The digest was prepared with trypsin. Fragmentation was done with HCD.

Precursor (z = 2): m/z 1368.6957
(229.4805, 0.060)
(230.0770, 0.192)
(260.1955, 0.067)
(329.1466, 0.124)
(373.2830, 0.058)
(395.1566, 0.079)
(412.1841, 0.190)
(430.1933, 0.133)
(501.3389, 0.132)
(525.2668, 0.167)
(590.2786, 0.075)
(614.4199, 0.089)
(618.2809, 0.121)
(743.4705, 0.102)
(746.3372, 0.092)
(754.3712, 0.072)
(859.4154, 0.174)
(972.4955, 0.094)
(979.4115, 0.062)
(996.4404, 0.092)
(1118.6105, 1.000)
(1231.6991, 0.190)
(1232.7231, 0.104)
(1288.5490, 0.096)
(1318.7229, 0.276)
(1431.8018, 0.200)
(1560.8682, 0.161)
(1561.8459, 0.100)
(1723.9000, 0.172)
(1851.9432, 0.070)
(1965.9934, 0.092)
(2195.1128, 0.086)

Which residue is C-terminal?
Lysine (K)

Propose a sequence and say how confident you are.
1. DNVTLNNNQYELSLPYDEIQLIK, 99%

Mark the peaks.
230.0770 [b2]; 260.1955 [y2]; 329.1466 [b3]; 373.2830 [y3]; 412.1841 [b4-H2O]; 430.1933 [b4]; 501.3389 [y4]; 525.2668 [b5-H2O]; 614.4199 [y5]; 618.2809 [internal PYDEI]; 743.4705 [y6]; 746.3372 [internal PYDEIQ]; 996.4404 [b9-NH3]; 1118.6105 [y9]; 1231.6991 [y10]; 1288.5490 [b11-NH3]; 1318.7229 [y11]; 1431.8018 [y12]; 1560.8682 [y13]; 1723.9000 [y14]; 1851.9432 [y15]; 1965.9934 [y16]

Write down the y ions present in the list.
y2, y3, y4, y5, y6, y9, y10, y11, y12, y13, y14, y15 and y16.

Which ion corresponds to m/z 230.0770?
Peak m/z 230.0770 -> b2: the first 2 residues (DN), charge 1+.

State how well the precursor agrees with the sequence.
Calculation gives m/z 1368.6900, hence an error of +4.2 ppm.